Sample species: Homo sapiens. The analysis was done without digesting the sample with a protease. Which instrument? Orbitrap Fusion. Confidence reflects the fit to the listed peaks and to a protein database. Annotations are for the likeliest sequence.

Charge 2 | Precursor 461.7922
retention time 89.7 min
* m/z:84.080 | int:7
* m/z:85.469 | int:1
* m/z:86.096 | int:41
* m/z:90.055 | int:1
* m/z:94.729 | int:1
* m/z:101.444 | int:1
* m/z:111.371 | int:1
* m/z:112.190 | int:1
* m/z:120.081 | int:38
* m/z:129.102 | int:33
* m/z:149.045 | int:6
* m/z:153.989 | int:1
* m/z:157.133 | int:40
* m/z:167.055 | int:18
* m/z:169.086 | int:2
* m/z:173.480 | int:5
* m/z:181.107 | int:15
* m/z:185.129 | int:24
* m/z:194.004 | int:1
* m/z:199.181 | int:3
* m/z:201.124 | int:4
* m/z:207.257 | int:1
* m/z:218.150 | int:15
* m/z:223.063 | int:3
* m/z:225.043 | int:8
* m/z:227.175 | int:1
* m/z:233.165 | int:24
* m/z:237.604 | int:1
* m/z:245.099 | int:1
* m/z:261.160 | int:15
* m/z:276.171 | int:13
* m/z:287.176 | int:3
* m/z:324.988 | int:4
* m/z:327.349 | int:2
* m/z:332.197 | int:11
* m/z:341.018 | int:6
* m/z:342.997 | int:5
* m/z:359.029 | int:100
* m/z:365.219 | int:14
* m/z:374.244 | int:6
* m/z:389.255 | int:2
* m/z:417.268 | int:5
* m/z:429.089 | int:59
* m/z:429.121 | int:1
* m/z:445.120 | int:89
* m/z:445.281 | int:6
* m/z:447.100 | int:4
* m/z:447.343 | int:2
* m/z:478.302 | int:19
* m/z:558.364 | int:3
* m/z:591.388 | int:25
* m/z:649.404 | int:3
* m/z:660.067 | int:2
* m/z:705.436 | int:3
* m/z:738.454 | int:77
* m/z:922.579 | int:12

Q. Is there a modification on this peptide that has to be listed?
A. Modifications to report: none.

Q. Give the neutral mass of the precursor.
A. In daltons, 921.570, from (m/z − 1.00728) × 2.

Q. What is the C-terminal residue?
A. A, alanine.

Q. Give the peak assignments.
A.
| m/z | ion |
|---|---|
| 90.055 | y1 +A |
| 218.150 | y2 +K |
| 365.219 | y3 +F |
| 478.302 | y4 +I |
| 591.388 | y5 +I |
| 738.454 | y6 +F |
| 185.129 | b2 +AL |
| 332.197 | b3 +F |
| 445.281 | b4 +I |
| 558.364 | b5 +I |
| 705.436 | b6 +F |
| 417.268 | b7^2+ +K |
| 201.124 | y2-NH3 |
| 157.133 | a2 |
| 922.579 | precursor |
| 199.181 | int(II-CO) |
| 227.175 | int(II) |
| 233.165 | int(LF-CO) |
| 261.160 | int(LF) |
| 276.171 | int(FK) |
| 374.244 | int(LFI) |
| 389.255 | int(IFK) |
| 84.080 | imm. K-NH3 |
| 86.096 | imm. L/I |
| 120.081 | imm. F |

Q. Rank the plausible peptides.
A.
1. ALFIIFKA (very high)